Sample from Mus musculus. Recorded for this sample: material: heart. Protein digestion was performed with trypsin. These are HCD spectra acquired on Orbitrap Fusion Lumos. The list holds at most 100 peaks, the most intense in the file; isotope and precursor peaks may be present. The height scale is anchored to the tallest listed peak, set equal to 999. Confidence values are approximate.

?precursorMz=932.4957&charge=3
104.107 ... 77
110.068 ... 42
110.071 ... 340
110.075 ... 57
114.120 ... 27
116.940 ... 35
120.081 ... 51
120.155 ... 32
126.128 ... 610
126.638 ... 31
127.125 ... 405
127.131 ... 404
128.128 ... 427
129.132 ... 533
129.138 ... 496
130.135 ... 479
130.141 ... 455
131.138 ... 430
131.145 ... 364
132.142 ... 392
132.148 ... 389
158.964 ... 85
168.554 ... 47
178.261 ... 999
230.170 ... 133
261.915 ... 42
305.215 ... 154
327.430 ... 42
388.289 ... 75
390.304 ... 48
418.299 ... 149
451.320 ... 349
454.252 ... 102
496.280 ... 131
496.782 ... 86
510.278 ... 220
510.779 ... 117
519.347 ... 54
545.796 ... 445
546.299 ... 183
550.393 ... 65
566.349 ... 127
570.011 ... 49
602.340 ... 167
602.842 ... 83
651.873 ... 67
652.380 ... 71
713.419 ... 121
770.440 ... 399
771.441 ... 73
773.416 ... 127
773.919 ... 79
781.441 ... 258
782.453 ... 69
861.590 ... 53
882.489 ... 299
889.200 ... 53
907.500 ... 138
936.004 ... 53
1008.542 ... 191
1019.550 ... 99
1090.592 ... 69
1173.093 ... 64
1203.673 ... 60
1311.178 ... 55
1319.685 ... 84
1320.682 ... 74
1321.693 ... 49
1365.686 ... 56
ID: (tmtpro)-LTFDTHALVQDLETHGFDK(tmtpro)
Probability: 90%
Lower-ranked matches: none
Modified residues: a TMTpro tag on the N-terminus and a TMTpro tag on K19 | Calculated mass: 2794.4787 Da | Intensity explained: 80% | Cleavages seen: 15 of 18 | Protein match: Coiled-coil domain-containing protein 90B, mitochondrial (Ccdc90b, Q8C3X2) | Residues: 59-77 | Neutral mass: 2794.465 Da | Order taken from the database: F3-D4, Q10-D11, L12-E13
Fragment assignments: 110.071: imm H | 120.081: imm F | 126.128: reporter | 127.125: reporter | 127.131: reporter | 128.128: reporter | 129.132: reporter | 129.138: reporter | 130.135: reporter | 130.141: reporter | 131.138: reporter | 131.145: reporter | 132.142: reporter | 132.148: reporter | 305.215: intact tag | 390.304: a1 | 418.299: b1 | 451.320: y1 | 454.252: y5++ | 510.278: b6++ | 510.779: b6++ M+1 | 519.347: b2 | 545.796: b7++ | 546.299: b7++ M+1 | 566.349: y2 | 602.340: b8++ | 602.842: b8++ M+1 | 651.873: b9++ | 652.380: b9++ M+1 | 713.419: y3 | 770.440: y4 | 771.441: y4 M+1 | 773.416: b11++ | 773.919: b11++ M+1 | 781.441: b4 | 882.489: b5 | 907.500: y5 | 936.004: b14-H2O++ | 1008.542: y6 | 1019.550: b6 | 1090.592: b7 | 1173.093: b18++ | 1203.673: b8